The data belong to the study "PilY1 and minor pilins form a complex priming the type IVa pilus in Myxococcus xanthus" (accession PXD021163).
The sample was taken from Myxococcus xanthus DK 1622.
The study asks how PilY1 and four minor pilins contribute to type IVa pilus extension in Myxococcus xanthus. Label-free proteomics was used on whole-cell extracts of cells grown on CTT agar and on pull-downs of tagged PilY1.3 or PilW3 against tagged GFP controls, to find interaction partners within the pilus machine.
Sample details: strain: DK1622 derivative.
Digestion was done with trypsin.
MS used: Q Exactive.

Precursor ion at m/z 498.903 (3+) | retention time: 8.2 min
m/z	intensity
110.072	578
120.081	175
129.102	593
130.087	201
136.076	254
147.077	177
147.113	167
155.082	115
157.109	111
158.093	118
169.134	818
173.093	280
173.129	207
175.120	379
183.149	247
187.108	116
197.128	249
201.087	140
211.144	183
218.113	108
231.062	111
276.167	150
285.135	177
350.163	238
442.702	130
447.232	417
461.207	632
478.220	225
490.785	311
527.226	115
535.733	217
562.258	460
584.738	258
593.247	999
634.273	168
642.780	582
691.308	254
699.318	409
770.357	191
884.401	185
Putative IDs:
1) LPVDDANAHDGSQR | high, 99%
Modifications: none; Molecular formula: C60H95N21O24; Intensity explained: 72%; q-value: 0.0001; Protein: Lipoprotein (MXAN_2624, Q1D930); Residues: 162-175; Neutral mass: 1493.687 Da; Stretches of unproven order: G11-Q13
Peaks accounted for: 175.120 (y1) | 447.232 (y4) | 562.258 (y5) | 699.318 (y6) | 350.163 (y6++) | 770.357 (y7) | 884.401 (y8) | 442.702 (y8++) | 478.220 (y9++) | 535.733 (y10++) | 593.247 (y11++) | 642.780 (y12++) | 691.308 (y13++) | 461.207 (y13+++) | 211.144 (b2) | 157.109 (y1-H2O) | 158.093 (y1-NH3) | 527.226 (y10-NH3++) | 584.738 (y11-NH3++) | 634.273 (y12-NH3++) | 183.149 (a2) | 169.134 (int. PV-CO) | 197.128 (int. PV) | 231.062 (int. DD) | 110.072 (Imm-H)